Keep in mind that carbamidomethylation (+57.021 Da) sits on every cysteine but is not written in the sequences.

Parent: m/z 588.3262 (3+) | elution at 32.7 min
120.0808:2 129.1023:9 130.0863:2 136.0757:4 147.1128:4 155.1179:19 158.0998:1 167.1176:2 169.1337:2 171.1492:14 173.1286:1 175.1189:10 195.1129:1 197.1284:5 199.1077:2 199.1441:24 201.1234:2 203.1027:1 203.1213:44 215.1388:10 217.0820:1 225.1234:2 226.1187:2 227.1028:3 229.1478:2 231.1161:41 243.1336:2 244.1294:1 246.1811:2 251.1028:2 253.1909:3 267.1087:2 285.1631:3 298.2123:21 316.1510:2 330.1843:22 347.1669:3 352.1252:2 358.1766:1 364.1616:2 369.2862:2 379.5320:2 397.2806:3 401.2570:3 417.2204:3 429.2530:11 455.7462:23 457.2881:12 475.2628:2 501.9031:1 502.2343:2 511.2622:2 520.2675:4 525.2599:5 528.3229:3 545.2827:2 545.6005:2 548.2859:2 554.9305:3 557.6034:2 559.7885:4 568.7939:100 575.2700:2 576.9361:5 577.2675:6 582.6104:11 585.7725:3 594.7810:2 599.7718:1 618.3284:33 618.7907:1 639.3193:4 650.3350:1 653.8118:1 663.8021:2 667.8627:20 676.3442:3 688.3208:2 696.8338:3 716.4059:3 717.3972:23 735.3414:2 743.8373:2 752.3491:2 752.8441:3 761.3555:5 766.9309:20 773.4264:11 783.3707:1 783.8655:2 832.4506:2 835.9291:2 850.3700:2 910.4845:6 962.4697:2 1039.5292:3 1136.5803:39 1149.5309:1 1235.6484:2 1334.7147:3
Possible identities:
1) VMVVVVPEHGGALKGDR | high
Mods: none
Formula: C77H131N23O22S
Calculated mass: 1761.9560 Da
Matched intensity: 73%
Cleavages seen: 13 of 16
Protein match: Cellulose biosynthesis protein BcsG (bcsG, P37659)
Protein positions: 435-451
Interpreted peaks: 568.7939 = y11++; 203.1213 = a2; 231.1161 = b2; 1136.5803 = y11; 618.3284 = y12++; 199.1441 = internal VV; 455.7462 = y9++; 717.3972 = y14++; 330.1843 = b3; 298.2123 = internal VVV; 667.8627 = y13++; 766.9309 = y15++; 171.1492 = internal VV-CO; 429.2530 = b4; 773.4264 = y8; 175.1189 = y1; 910.4845 = y9; 197.1284 = internal VP; 559.7885 = y11-H2O++; 520.2675 = y10++; 716.4059 = y7; 397.2806 = internal VVVV; 347.1669 = y3; 227.1028 = internal PE; 1334.7147 = y13; 401.2570 = a4; 528.3229 = b5; 1039.5292 = y10; 364.1616 = internal PEH; 1235.6484 = y12; 511.2622 = y10-H2O++; 267.1087 = internal EH; 169.1337 = internal VP-CO; 832.4506 = y16++; 199.1077 = internal PE-CO; 475.2628 = y4

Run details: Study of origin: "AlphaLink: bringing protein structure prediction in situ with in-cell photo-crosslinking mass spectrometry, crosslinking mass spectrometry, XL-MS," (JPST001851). The sample comes from Escherichia coli. Experimental condition: run type: fraction series; strain: K12; material: cells; treatment: photo-leucine labelling and in-cell UV crosslinking; dose: 0.75 mM photo-leucine; time: 22 h growth; medium: M9 minimal medium with 0.2% glucose; extract: membrane fraction, crosslinked peptides enriched by SCX and SEC; fraction: SCX20_SEC10. The sample was digested using trypsin. The peptides were measured on Orbitrap Fusion Lumos.